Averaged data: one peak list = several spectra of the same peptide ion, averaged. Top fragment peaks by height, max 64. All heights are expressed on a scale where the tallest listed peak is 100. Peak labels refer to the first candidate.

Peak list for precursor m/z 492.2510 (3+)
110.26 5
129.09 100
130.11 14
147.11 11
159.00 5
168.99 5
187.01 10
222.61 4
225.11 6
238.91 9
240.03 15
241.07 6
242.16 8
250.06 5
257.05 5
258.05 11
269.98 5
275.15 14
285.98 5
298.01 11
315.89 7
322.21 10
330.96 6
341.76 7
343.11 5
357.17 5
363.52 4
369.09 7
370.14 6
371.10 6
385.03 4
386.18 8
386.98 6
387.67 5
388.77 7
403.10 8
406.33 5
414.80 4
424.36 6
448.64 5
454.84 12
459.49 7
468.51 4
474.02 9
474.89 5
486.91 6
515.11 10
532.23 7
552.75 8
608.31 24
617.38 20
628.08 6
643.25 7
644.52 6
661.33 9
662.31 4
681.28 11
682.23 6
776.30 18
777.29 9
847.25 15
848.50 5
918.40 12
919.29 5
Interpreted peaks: y1 147.11; y2 275.15; y3 403.10; y4 532.23; y5 661.33; y6 776.30; y6^2+ 388.77; y7 847.25; y7^2+ 424.36; y8 918.40; y10^2+ 552.75; y11^2+ 617.38; y12^3+ 454.84; b2 242.16; y1-H2O 129.09; y3-NH3 386.18; y5-H2O 643.25; y11-H2O^2+ 608.31; b2-NH3 225.11; y12^2+ or b7-H2O 681.28; y5 M+1 662.31; y6 M+1 777.29; y8 M+1 919.29
Match: LKEGEAADEEQKK
How sure: 0.99
PTMs: none
Molecular formula: C61H103N17O25
Theoretical neutral mass: 1473.7311 Da
Explained intensity: 55%
From protein: Eukaryotic translation initiation factor 5 (EIF5, P55876)
Order not shown by the fragments: G4-E5

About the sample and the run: Species: Zea mays. Fragmentation used: HCD. Fragment tolerance: 0.5 m/z.